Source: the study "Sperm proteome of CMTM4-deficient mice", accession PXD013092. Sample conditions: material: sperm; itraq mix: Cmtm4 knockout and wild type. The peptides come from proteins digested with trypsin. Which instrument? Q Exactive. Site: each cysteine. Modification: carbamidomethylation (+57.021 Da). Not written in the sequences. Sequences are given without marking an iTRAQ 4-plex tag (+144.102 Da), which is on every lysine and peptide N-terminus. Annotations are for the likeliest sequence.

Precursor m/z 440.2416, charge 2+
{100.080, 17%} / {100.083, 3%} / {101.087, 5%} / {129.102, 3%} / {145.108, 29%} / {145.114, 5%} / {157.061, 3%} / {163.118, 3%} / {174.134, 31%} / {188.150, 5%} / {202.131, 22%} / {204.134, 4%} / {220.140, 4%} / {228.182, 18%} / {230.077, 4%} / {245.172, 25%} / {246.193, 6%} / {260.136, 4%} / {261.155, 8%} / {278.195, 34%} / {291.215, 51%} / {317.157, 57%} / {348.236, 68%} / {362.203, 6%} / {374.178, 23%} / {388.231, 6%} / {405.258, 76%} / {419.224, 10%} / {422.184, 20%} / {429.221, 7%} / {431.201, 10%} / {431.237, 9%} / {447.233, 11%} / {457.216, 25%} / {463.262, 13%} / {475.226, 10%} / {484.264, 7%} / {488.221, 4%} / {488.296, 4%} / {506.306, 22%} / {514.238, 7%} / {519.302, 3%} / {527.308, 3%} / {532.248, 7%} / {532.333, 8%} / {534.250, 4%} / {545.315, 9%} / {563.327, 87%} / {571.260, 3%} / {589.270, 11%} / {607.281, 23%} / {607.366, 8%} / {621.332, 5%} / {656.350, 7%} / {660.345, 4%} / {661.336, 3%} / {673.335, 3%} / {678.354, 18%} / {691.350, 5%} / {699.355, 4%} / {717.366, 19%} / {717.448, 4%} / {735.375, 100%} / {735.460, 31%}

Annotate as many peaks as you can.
{"y1+": 291.215, "y2+": 348.236, "y3+": 405.258, "y4+": 506.306, "y5+": 563.327, "y6+": 678.354, "b1+": 202.131, "b2+": 317.157, "b3+": 374.178, "b4+": 475.226, "b5+": 532.248, "b6+": 589.270, "y3-NH3+": 388.231, "y4-H2O+": 488.296, "y5-H2O+": 545.315, "y6-H2O+": 660.345, "b4-H2O+": 457.216, "b5-H2O+": 514.238, "b6-H2O+": 571.260, "a1+": 174.134, "a4+": 447.233, "precursor-H2O++": 431.237, "tag ion": 145.108}

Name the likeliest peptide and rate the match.
  GDGTGGK	99%

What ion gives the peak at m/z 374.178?
What appears at m/z 374.178 is b3+, namely the first 3 residues (GDG), charge 1+.

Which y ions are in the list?
y1, y2, y3, y4, y5 and y6.